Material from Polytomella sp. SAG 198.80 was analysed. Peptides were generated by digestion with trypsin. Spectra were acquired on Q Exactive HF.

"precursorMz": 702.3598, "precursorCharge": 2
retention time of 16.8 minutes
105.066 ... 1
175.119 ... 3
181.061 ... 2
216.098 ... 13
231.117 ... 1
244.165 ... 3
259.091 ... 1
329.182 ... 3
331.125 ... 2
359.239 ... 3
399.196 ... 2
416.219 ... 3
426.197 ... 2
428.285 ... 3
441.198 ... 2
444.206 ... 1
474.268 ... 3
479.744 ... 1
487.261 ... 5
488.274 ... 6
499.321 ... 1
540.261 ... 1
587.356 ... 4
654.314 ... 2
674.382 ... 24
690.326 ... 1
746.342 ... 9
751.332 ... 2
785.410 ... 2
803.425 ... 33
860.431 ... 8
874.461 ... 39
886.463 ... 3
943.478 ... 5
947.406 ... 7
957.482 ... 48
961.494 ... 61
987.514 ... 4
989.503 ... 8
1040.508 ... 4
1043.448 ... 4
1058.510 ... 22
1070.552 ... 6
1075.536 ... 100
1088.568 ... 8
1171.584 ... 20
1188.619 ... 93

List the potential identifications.
SQLNSAESVELAR (confident, 99%)

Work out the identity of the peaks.
175.119 is y_1 | 359.239 is y_3 | 587.356 is y_5 | 674.382 is y_6 | 803.425 is y_7 | 874.461 is y_8 | 961.494 is y_9 | 1075.536 is y_10 | 1188.619 is y_11 | 216.098 is b_2 | 329.182 is b_3 | 785.410 is y_7-H2O | 943.478 is y_9-H2O | 1058.510 is y_10-NH3 | 1171.584 is y_11-NH3 | 426.197 is b_4-NH3